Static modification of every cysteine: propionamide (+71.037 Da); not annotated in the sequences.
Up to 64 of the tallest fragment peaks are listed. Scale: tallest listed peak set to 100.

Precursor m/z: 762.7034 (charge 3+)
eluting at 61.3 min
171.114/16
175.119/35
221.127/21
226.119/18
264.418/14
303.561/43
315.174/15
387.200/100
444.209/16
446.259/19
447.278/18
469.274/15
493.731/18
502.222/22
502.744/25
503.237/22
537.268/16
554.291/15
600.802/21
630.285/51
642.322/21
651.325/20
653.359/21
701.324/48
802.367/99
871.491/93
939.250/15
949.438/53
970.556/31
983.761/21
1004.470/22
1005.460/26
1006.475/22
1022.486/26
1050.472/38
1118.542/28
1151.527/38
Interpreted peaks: 387.200 [y3+]; 802.367 [y7+]; 949.438 [y8+]; 630.285 [y5+]; 701.324 [y6+]; 1151.527 [y10+]; 1050.472 [y9+]; 175.119 [y1+]; 1118.542 [b11-NH3+]; 1005.460 [b10-NH3+]; 1022.486 [b10+]; 502.744 [b10-H2O++]; 1006.475 [y19-NH3++]; 1004.470 [b10-H2O+]; 503.237 [b10-NH3++]; 502.222 [y4+]; 171.114 [int GL]
Sequences that fit:
- QEEGLHAGTVLTTFTAQDPDR 0.99
Modified residues: none; Precursor mass error: -1.8 ppm; Matched intensity: 59%; Bonds covered: 10 of 20; Protein's organism: Bos taurus

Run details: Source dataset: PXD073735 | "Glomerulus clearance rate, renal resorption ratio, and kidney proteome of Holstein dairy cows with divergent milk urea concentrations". Sample origin: Bos taurus. Sample conditions: strain: German Holstein; material: kidney cortex and medulla; medium: total mixed ration, 15% crude protein. Protease: trypsin. Acquisition was done on Q Exactive HF.